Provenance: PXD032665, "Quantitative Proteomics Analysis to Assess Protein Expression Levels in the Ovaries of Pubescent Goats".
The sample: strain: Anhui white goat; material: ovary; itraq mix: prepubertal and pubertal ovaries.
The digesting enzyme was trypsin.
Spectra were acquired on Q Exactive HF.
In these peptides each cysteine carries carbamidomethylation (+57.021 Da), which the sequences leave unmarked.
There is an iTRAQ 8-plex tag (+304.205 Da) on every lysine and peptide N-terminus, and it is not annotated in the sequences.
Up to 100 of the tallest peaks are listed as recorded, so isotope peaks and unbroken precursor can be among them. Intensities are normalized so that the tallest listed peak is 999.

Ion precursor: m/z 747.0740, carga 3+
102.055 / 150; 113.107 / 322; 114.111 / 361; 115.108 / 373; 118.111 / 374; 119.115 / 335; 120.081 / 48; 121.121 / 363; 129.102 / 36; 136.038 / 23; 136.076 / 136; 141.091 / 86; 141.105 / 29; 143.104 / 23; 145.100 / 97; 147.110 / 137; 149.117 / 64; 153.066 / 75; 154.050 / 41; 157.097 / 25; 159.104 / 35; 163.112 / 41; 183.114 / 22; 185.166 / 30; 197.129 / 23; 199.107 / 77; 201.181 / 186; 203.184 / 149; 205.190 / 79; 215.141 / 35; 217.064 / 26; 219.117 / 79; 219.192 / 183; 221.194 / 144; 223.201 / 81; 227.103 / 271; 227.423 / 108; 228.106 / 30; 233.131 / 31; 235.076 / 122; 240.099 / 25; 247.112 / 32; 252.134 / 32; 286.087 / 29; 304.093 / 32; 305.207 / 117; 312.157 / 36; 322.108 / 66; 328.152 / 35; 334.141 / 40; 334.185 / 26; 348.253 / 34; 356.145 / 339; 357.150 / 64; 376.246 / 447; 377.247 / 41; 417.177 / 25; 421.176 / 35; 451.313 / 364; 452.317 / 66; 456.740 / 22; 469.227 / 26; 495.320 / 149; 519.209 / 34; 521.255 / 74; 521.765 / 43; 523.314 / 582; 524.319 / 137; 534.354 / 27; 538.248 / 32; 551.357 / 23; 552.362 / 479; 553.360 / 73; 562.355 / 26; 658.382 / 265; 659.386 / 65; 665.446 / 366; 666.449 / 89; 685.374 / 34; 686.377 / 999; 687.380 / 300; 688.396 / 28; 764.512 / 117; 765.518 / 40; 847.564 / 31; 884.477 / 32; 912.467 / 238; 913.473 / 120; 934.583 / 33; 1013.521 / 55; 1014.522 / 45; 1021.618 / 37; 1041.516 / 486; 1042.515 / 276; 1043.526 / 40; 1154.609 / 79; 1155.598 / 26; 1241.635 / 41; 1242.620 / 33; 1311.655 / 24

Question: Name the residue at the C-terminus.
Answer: Lysine (K).

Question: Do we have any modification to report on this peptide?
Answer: Yes, the following: oxidation on M10.

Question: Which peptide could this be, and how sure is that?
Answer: AFYPEEISSM[+15.9949]VLTK
Confidence: 99%

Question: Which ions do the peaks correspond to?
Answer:
102.055,imm(E)
113.107,reporter
114.111,reporter
115.108,reporter
118.111,reporter
119.115,reporter
121.121,reporter
136.076,imm(Y)
199.107,PE-CO internal
227.103,PE internal
228.106,PE internal M+1
334.141,SM[+15.9949]V internal
348.253,a(1)+
356.145,PEE internal
357.150,PEE internal M+1
376.246,b(1)+
377.247,b(1)+ M+1
451.313,y(1)+
452.317,y(1)+ M+1
469.227,PEEI internal
495.320,a(2)+
523.314,b(2)+
524.319,b(2)+ M+1
534.354,y(2)-H2O+
552.362,y(2)+
553.360,y(2)+ M+1
658.382,a(3)+
659.386,a(3)+ M+1
665.446,y(3)+
666.449,y(3)+ M+1
686.377,b(3)+
687.380,b(3)+ M+1
764.512,y(4)+
765.518,y(4)+ M+1
884.477,a(5)+
912.467,b(5)+
913.473,b(5)+ M+1
934.583,y(6)-CH4SO+
1013.521,a(6)+
1014.522,a(6)+ M+1
1021.618,y(7)-CH4SO+
1041.516,b(6)+
1042.515,b(6)+ M+1
1043.526,b(6)+ M+2
1154.609,b(7)+
1241.635,b(8)+

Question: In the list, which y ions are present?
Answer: y1, y2, y3 and y4.